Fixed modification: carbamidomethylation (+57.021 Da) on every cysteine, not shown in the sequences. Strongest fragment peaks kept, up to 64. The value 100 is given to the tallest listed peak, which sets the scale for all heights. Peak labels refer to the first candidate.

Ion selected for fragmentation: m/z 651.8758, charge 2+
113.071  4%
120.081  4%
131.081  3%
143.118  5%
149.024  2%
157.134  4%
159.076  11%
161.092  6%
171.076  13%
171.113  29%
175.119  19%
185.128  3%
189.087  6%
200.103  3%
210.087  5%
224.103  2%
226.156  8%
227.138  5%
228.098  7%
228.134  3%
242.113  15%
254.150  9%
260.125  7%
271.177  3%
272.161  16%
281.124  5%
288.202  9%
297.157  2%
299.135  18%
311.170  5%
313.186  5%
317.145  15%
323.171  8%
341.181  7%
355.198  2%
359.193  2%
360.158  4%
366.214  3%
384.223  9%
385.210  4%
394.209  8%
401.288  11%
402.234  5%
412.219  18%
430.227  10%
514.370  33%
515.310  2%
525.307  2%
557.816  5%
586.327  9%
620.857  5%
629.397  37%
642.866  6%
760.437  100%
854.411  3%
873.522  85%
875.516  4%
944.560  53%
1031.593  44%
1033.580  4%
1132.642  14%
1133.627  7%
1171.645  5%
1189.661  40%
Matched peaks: y6+ 760.44, y7+ 873.52, y8+ 944.56, y9+ 1031.59, y11+ 1189.66, y5+ 629.40, y4+ 514.37, b2+ 171.11, y1+ 175.12, b5-H2O+ 412.22, b3+ 272.16, int. GTSA 317.15, int. TSA-H2O 242.11, y10+ 1132.64, int. TS-H2O 171.08, y3+ 401.29, int. GT 159.08, b5+ 430.23, b3-H2O+ 254.15, y2+ 288.20, y11-H2O++ 586.33, b4-H2O+ 341.18, int. TSA 260.13, p-H2O++ 642.87, int. TS-CO 161.09, int. TS 189.09, a2+ 143.12, a5+ 402.23, y10-H2O++ 557.82, y11-H2O+ 1171.65, int. AI-CO 157.13, int. IMD 360.16, int. GT-CO 131.08, int. AI 185.13, y2-NH3+ 271.18, b6-H2O+ 525.31, b4+ 359.19
Proposed peptide: IGTSAIMDLLLR (moderate) / IGTSALMDLLLR (very weak)
Neutral mass: 1301.737 Da

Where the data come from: The sample was taken from Homo sapiens. Recorded for this sample: run type: fraction series; strain: Hep3B; material: cells; health: hepatocellular carcinoma; method: Q Exactive, data-dependent LC-MS/MS; fraction: fraction 20. Ions fragmented via HCD.